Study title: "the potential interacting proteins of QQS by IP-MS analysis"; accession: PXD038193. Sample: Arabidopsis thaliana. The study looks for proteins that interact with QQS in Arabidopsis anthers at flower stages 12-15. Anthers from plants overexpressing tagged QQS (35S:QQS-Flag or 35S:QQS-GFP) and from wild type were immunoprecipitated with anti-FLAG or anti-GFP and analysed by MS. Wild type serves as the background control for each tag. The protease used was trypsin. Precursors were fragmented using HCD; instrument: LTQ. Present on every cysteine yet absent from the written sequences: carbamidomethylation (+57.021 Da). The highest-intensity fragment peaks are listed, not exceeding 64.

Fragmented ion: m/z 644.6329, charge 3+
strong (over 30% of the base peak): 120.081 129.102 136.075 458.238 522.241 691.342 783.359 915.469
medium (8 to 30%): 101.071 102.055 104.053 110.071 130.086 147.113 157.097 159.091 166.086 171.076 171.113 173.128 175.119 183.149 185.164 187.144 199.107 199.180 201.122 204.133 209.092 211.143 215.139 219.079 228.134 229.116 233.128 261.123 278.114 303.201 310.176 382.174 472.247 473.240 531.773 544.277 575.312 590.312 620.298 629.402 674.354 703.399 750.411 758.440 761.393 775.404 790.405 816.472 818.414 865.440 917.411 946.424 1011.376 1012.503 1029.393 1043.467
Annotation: immonium E = 102.055; immonium M = 104.053; immonium H = 110.071; immonium F = 120.081; a2 = 129.102; y1-NH3 = 130.086; immonium Y = 136.075; y1 = 147.113; b2 = 157.097; y2 = 310.176; int FAY = 382.174; y3 = 473.240; y4 = 544.277; y5 = 691.342; y6 = 790.405; b10-H2O = 1011.376; b10 = 1029.393
Peptide: VGEGMHDDSTLVFAYYK 99%
Mods: none | Elemental formula: C87H126N20O28S | Mass error: -0.1 ppm | Bonds covered: 8 of 16 | Measured neutral mass: 1930.877 Da | Termini: one end was not made by the enzyme